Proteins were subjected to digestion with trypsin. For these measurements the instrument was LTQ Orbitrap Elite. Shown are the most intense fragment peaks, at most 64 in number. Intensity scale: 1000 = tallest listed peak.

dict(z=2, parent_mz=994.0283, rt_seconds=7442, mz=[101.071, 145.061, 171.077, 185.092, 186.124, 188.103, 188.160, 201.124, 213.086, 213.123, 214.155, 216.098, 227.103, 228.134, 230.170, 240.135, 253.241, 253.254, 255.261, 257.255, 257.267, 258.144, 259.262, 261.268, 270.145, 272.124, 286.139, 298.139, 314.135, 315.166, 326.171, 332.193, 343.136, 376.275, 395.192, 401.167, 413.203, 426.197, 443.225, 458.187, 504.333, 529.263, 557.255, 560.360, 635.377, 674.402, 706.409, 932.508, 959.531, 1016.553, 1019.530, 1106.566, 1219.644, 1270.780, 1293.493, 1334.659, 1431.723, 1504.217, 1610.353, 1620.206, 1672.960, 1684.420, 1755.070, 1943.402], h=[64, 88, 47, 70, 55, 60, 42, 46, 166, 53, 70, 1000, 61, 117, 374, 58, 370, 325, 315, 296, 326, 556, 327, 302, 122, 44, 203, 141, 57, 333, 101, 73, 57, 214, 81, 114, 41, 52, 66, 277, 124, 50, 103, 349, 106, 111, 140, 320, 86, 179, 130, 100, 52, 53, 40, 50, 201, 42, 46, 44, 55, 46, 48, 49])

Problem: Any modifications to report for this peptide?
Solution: Yes, it carries a TMT 6/10/11-plex tag on K16.

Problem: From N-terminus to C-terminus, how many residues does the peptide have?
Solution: Residues: 16.

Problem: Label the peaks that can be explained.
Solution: 376.275 -> y1+ +K[TMT6plex], 504.333 -> y2+ +Q, 635.377 -> y3+ +M, 706.409 -> y4+ +A, 932.508 -> y6+ +PE, 1019.530 -> y7+ +S, 1106.566 -> y8+ +S, 1219.644 -> y9+ +L, 1334.659 -> y10+ +D, 1431.723 -> y11+ +P, 216.098 -> b2+ +TN, 315.166 -> b3+ +V, 443.225 -> b4+ +Q, 298.139 -> b3-NH3+, 426.197 -> b4-NH3+, 188.103 -> a2+, 272.124 -> internal SSP, 314.135 -> internal SPE, 326.171 -> internal LPD, 401.167 -> internal SSPE, 413.203 -> internal PDLS, 101.071 -> immonium Q, 230.170 -> intact tag

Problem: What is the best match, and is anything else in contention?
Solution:
* TNVQLPDLSSPEAMQK[TMT6plex] [very likely, 90%]

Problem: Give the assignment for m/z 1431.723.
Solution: The ion y11+ accounts for m/z 1431.723: the last 11 residues (PDLSSPEAMQK), charge 1+.

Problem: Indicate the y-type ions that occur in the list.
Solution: y1, y2, y3, y4, y6, y7, y8, y9, y10 and y11.

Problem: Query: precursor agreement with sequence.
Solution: Against the calculated m/z of 994.0220, the error is +6.3 ppm.